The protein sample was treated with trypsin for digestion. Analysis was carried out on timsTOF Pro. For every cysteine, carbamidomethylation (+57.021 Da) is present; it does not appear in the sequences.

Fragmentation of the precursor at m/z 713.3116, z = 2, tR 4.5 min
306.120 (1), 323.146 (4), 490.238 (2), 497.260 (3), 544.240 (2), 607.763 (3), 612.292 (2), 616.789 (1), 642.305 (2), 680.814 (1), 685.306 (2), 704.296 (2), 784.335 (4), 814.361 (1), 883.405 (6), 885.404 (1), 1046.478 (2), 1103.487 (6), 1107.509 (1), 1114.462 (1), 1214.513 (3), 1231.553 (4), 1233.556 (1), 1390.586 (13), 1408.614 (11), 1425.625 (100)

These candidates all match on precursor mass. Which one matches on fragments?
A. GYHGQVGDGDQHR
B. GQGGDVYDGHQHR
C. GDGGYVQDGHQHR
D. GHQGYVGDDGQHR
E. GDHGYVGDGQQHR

Option D, GHQGYVGDDGQHR.

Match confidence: 99%
Fragment assignments:
306.120 → b3-17
323.146 → b3
497.260 → y4
607.763 → y11-17^2
612.292 → y5
642.305 → b6
784.335 → y7
814.361 → b8
883.405 → y8
1046.478 → y9
1103.487 → y10
1114.462 → b11
1214.513 → y11-17
1231.553 → y11